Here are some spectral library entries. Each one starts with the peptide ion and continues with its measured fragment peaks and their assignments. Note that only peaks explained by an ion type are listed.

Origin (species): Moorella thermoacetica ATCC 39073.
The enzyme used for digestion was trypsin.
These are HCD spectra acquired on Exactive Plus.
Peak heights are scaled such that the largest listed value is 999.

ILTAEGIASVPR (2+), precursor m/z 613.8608
86.097(999) <imm. L/I>
102.055(47) <imm. E>
112.087(22) <imm. R-NH3>
143.118(65) <GI-CO internal>
145.097(102) <TA-CO internal>
155.081(39) <TA-H2O internal>
158.092(35) <y(1)-NH3>
169.133(27) <VP-CO internal>
171.112(30) <GI internal>
173.092(153) <TA internal>
175.119(216) <y(1)>
187.071(22) <EG internal>
187.144(32) <LT-CO internal>
197.128(45) <VP internal>
199.180(637) <a(2)>
201.086(39) <AE internal>
215.139(71) <LT internal>
227.175(385) <b(2)>
242.150(24) <GIA internal>
255.145(84) <y(2)-NH3>
272.172(205) <y(2)>
284.125(24) <TAE-H2O internal>
302.132(63) <TAE internal>
310.212(95) <b(3)-H2O>
328.223(91) <b(3)>
359.158(22) <TAEG internal>
371.236(58) <y(3)>
381.249(54) <b(4)-H2O>
415.217(45) <LTAE internal>
458.271(148) <y(4)>
491.767(27) <y(10)-H2O++>
529.308(361) <y(5)>
548.309(58) <y(11)-H2O++>
567.312(29) <b(6)-H2O>
604.854(40) <parent-H2O++>
642.393(97) <y(6)>
699.414(536) <y(7)>
828.455(376) <y(8)>
899.492(289) <y(9)>
982.532(30) <y(10)-H2O>
1000.541(653) <y(10)>
1113.620(56) <y(11)>
Posterior probability: 99%

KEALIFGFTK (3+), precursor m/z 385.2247
84.045(31) <imm. E-H2O>
84.081(270) <imm. K-NH3>
86.097(999) <imm. L/I>
101.107(15) <a(1)>
102.055(21) <imm. E>
120.081(784) <imm. F>
129.102(140) <y(1)-H2O>
130.086(54) <y(1)-NH3>
147.113(104) <y(1)>
157.133(45) <AL-CO internal>
177.102(51) <FG-CO internal>
185.130(25) <AL internal>
201.087(21) <EA internal>
205.096(44) <FG internal>
221.129(14) <FT-CO internal>
230.150(42) <a(2)>
240.134(30) <b(2)-H2O>
248.160(130) <y(2)>
249.123(11) <FT internal>
258.144(78) <b(2)>
300.160(24) <y(5)++>
306.143(17) <GFT internal>
311.170(23) <b(3)-H2O>
314.172(29) <EAL internal>
329.181(28) <b(3)>
352.166(18) <FGF internal>
395.228(31) <y(3)>
414.270(33) <a(4)>
424.256(30) <b(4)-H2O>
434.239(13) <y(4)-H2O>
442.265(149) <b(4)>
452.250(163) <y(4)>
527.353(33) <a(5)>
555.350(58) <b(5)>
599.317(126) <y(5)>
Posterior probability: 99%

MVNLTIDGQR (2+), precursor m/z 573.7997
84.045(134) <imm. Q-NH3>
86.097(999) <imm. L/I>
87.056(51) <imm. N>
88.040(37) <imm. D>
101.071(65) <imm. Q>
104.053(220) <imm. M>
112.087(53) <imm. R-NH3>
157.108(25) <y(1)-H2O>
175.119(335) <y(1)>
203.121(576) <a(2)>
231.116(160) <b(2)>
345.159(205) <b(3)>
360.198(281) <y(3)>
475.224(93) <y(4)>
588.309(140) <y(5)>
689.356(290) <y(6)>
802.441(97) <y(7)>
899.458(48) <y(8)-NH3>
916.482(259) <y(8)>
Posterior probability: 99%

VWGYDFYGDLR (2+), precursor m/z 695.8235
120.081(813) <imm. F>
136.076(999) <imm. Y>
158.092(81) <y(1)-NH3>
159.091(441) <imm. W>
175.119(657) <y(1)>
258.161(479) <a(2)>
286.155(347) <b(2)>
288.202(893) <y(2)>
312.155(141) <y(5)++>
343.174(89) <b(3)>
460.252(103) <y(4)>
623.315(193) <y(5)>
770.381(380) <y(6)>
885.405(310) <y(7)>
1048.471(141) <y(8)>
1105.492(911) <y(9)>
Posterior probability: 99%